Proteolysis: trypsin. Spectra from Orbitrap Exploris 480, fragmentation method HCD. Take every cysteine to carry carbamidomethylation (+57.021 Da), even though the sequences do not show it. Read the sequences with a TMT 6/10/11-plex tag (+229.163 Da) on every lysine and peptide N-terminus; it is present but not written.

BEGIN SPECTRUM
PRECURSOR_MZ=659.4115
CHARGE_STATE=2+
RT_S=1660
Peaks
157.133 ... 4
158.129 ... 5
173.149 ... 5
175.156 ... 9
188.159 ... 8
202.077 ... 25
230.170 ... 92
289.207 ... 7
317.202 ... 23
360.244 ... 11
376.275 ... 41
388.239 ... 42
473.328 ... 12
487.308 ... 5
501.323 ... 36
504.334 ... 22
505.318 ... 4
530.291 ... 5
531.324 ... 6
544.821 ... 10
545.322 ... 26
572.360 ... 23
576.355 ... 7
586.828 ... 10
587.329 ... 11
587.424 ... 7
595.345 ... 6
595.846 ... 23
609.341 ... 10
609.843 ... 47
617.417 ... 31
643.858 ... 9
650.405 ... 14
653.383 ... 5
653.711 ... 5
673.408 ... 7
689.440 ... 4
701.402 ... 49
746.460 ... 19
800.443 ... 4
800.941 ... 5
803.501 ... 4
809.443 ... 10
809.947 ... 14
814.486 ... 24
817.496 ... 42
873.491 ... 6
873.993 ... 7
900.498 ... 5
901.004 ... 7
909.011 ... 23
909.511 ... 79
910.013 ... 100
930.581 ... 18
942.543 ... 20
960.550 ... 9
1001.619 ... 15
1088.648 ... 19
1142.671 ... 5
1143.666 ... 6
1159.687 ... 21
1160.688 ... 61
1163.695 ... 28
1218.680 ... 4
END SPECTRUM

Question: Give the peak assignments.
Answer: cleaved tag = 230.170 | a1 = 289.207 | b1 = 317.202 | a2 = 360.244 | y1 = 376.275 | b2 = 388.239 | a3 = 473.328 | y2-NH3 = 487.308 | b3 = 501.323 | y2 = 504.334 | b4 = 572.360 | y3 = 617.417 | prec-H2O 2+ = 650.405 | a5 = 673.408 | b5 = 701.402 | y4 = 746.460 | b6 = 814.486 | y5 = 817.496 | y6 = 930.581 | b7 = 942.543 | y7 = 1001.619

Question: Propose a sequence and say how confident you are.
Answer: SAIAELQK
Confidence: 99%

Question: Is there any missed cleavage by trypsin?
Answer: No missed sites.

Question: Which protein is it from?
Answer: Peptidase M16 (AOB46_20265, A0A0N0IU63, Chryseobacterium indologenes), residues 838 to 845 (shared; other genes: 1).

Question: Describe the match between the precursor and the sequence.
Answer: Theoretical m/z 659.4107; mass error +1.1 ppm.